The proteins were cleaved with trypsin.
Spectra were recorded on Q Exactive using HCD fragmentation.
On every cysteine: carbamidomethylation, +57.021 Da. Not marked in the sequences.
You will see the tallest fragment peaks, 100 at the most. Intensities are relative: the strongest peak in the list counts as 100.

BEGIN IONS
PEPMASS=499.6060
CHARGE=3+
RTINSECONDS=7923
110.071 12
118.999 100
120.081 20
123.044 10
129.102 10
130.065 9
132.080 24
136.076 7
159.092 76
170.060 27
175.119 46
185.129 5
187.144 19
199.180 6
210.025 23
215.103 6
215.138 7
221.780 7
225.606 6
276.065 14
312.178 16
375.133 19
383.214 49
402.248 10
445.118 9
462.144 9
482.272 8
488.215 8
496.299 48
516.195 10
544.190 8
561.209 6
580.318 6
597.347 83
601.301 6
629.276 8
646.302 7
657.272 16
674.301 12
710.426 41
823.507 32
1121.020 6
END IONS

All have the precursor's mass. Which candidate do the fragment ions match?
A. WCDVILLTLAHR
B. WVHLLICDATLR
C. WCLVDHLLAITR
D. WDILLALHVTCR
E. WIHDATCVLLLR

The answer is A.

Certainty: confident, 99%
Assignments: Imm-H (110.071) | Imm-W (159.092) | y1 (175.119) | int LA (185.129) | int LT-CO (187.144) | int DV (215.103) | int LT (215.138) | int CD (276.065) | y2 (312.178) | int CDV (375.133) | y3 (383.214) | b3 (462.144) | int CDVI (488.215) | y4 (496.299) | b4 (561.209) | y5-NH3 (580.318) | y5 (597.347) | a5 (646.302) | b5 (674.301) | y6 (710.426) | y7 (823.507)